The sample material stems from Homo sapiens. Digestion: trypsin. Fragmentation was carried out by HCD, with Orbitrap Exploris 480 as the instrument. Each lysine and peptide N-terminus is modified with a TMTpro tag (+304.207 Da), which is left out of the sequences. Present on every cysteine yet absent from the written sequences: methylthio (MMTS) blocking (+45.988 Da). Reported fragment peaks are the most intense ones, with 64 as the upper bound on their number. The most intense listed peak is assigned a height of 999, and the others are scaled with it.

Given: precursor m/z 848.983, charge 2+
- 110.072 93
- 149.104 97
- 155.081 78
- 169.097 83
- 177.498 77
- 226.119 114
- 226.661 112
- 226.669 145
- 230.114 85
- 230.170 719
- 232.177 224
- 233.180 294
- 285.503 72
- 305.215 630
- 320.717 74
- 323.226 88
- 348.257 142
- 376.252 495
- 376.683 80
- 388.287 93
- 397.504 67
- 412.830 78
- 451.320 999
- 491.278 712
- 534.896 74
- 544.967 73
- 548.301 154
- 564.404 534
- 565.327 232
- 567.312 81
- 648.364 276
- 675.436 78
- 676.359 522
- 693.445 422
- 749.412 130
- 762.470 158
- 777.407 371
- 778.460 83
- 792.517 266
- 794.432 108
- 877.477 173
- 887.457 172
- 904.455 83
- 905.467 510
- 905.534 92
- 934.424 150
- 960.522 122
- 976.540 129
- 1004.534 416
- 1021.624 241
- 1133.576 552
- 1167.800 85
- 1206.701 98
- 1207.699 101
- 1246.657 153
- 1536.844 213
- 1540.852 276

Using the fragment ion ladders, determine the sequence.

The precursor at m/z 848.983, charge 2+, has a neutral mass of 1695.951 Da.

The y series goes from the C-terminus, and its starting value is water plus a proton (19.018):
y1 451.320: +432.302 = K(+304.21)
y2 564.404: +113.084 = L/I
y3 693.445: +129.041 = E
y4 792.517: +99.072 = V
y6 1021.624: +229.107 = possibly Q + T
y8 1206.701: +185.077 = possibly A + N, or G + Q
MH+ minus the last y ion: 490.26 = possibly A + D, or E + G, after taking off the terminal +304.21

b series, read from the N-terminus, starting from a proton (1.007):
b1 376.252: +375.245 = A with the terminal +304.21
b2 491.278: +115.026 = D
b3 548.301: +57.023 = G
b4 676.359: +128.058 = Q
b5 777.407: +101.048 = T
b6 905.467: +128.060 = Q
b7 1004.534: +99.067 = V
b8 1133.576: +129.042 = E
b9 1246.657: +113.081 = L/I
Mass difference, last b ion to MH+ minus H2O: 432.29 = K(+304.21)

The match is ADGQTQVEIK (calculated mass 1695.965 Da). Note that the steps do not separate L from I.

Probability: 99%
Annotated peaks: 230.11: int(QT) | 305.22: cleaved tag | 348.26: a1 | 376.25: b1 | 451.32: y1 | 491.28: b2 | 548.30: b3 | 564.40: y2 | 648.36: a4 | 675.44: y3-H2O | 676.36: b4 | 693.45: y3 | 749.41: a5 | 777.41: b5 | 792.52: y4 | 887.46: b6-H2O | 905.47: b6 | 976.54: a7 | 1004.53: b7 | 1021.62: y6 | 1133.58: b8 | 1206.70: y8 | 1207.70: y8 isotope | 1246.66: b9